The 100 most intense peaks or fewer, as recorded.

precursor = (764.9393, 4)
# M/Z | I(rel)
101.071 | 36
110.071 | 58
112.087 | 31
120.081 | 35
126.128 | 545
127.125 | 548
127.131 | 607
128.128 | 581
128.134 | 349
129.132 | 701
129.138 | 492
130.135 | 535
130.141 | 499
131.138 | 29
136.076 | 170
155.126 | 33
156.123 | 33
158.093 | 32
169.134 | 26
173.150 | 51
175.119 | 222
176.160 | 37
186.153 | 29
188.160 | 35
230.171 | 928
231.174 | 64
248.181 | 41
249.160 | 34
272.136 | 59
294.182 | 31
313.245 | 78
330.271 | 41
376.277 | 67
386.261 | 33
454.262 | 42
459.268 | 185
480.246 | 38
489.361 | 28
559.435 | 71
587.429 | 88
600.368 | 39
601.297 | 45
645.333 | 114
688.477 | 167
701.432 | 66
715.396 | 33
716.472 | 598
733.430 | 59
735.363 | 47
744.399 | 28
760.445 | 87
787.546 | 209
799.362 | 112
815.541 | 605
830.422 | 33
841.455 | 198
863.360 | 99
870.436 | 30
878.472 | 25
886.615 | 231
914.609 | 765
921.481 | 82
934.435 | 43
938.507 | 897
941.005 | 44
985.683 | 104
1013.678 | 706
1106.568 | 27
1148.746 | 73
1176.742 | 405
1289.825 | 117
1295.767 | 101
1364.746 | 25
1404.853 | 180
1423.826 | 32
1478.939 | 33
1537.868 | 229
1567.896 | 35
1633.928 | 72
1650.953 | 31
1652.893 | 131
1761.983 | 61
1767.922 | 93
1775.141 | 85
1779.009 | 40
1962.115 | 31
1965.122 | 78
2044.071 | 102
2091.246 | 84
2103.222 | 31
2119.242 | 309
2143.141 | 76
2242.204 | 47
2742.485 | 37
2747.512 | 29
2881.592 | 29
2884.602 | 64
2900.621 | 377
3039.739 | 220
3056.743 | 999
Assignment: (tmt)-K(tmt)EVVVYLDDNQK(tmt)PPVGEGLNR
Confidence: 0.99
Monoisotopic mass: 3055.7275 Da
Intensity explained: 86%
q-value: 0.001
From protein: Nuclear pore complex protein Nup98-Nup96 (NUP98, P52948)
Location: 797-817
Organism: Homo sapiens
Residues whose order the peaks leave open: G16-E17, G18-N20
Fragment annotation:
3056.743 prec
230.171 intact tag
938.507 y9
914.609 b4
1013.678 b5
129.132 reporter ion
127.131 reporter ion
815.541 b3
716.472 b2
128.128 reporter ion
127.125 reporter ion
126.128 reporter ion
130.135 reporter ion
130.141 reporter ion
129.138 reporter ion
1176.742 b6
128.134 reporter ion
2119.242 b12
886.615 a4
1537.868 y12
175.119 y1
787.546 a3
841.455 y8
459.268 y4
1404.853 b8
136.076 imm(Y)
688.477 a2
1652.893 y13
1289.825 b7
645.333 y6
985.683 a5
2044.071 y16
1295.767 y10
1767.922 y14
587.429 b1
760.445 b9++
2091.246 a12
921.481 y9-NH3
2143.141 y17
1148.746 a6
1633.928 b10
559.435 a1
231.174 intact tag isotope
1761.983 b11
272.136 y2-NH3
2242.204 y18
941.005 y15++
600.368 int NQK(tmt)
480.246 int PPVGE
101.071 imm(Q)
715.396 int DNQK(tmt)
1423.826 y11
158.093 y1-NH3
294.182 int PPV
112.087 imm(R-NH3)
131.138 reporter ion
744.399 y7

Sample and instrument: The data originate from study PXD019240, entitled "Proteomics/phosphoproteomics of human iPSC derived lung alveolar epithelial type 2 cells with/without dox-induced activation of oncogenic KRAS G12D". The material is from Homo sapiens. Experimental condition: strain: iPSC line with NKX2-1 GFP and SFTPC tdTomato reporters; material: iPSC-derived alveolar epithelial type 2 cells; genotype: doxycycline-inducible KRAS G12D in AAVS1; extract: whole proteome; tmt mix: doxycycline vs vehicle. Digestion: trypsin. Note that the instrument was Q Exactive HF-X. Fragment peaks have been charge-reduced to 1+ wherever their charge could be determined.